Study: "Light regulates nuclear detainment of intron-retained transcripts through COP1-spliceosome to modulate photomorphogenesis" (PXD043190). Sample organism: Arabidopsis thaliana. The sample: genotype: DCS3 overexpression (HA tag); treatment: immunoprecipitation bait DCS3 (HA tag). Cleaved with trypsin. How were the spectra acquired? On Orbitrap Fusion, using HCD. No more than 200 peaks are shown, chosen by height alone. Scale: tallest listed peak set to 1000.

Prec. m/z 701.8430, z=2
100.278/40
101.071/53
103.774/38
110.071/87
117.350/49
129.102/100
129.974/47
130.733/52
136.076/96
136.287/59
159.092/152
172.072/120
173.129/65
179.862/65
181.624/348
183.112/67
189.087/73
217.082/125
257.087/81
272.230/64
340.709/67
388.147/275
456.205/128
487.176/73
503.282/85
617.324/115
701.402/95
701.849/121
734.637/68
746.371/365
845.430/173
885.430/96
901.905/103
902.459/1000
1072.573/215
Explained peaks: [(129.102, "y1-18"), (172.072, "int(NG)"), (189.087, "a2"), (217.082, "b2"), (388.147, "b4"), (487.176, "int(ENNE)"), (503.282, "y4"), (617.324, "y5"), (701.849, "precursor^2"), (746.371, "y6"), (845.430, "y7"), (885.430, "y8-17"), (902.459, "y8"), (1072.573, "y10")]
Top hit: DTNGLGVENNELK
ID confidence: 0.99
Chemical formula: C57H95N17O24 | Monoisotopic mass: 1401.6736 Da | Bonds covered: 8 of 12 | Neutral mass: 1401.671 Da | Order not fixed by the main ion series: D1-T2, N10-K13